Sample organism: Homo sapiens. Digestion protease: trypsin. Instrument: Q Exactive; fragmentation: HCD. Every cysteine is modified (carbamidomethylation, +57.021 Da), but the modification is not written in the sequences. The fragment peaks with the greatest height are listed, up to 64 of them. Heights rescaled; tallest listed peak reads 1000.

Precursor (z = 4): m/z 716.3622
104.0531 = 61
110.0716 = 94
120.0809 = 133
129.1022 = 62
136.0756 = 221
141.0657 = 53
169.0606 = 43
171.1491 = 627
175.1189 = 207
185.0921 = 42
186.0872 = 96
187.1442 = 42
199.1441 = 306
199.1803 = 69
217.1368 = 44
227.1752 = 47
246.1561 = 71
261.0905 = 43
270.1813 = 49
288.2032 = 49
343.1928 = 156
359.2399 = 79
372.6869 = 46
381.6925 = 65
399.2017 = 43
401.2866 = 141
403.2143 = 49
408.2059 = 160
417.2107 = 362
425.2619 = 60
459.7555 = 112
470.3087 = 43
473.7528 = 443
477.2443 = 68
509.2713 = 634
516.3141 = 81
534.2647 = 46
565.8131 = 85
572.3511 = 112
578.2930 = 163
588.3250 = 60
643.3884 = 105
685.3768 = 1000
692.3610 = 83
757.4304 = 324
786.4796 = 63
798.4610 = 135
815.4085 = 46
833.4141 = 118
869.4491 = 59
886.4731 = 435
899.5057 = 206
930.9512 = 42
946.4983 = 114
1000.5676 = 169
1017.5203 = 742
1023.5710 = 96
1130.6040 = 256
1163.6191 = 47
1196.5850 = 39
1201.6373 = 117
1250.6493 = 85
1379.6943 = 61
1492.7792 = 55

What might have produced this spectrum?
* VVANSGFDVLCHALESYTTLPYHLR (99%)

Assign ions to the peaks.
| m/z | ion |
|---|---|
| 110.07 | immonium H |
| 120.08 | immonium F |
| 136.08 | immonium Y |
| 171.15 | a2 |
| 175.12 | y1 |
| 199.14 | b2 |
| 270.18 | b3 |
| 288.20 | y2 |
| 343.19 | y5^2 |
| 425.26 | y3 |
| 588.33 | y4 |
| 685.38 | y5 |
| 798.46 | y6 |
| 899.51 | y7 |
| 930.95 | y15^2 |
| 1163.62 | y9 |
| 1196.59 | y20^2 |
| 1250.65 | y10 |
| 1379.69 | y11 |
| 1492.78 | y12 |

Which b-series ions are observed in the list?
b2 and b3.

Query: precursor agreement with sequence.
Calculated m/z: 716.3615; error: +0.9 ppm.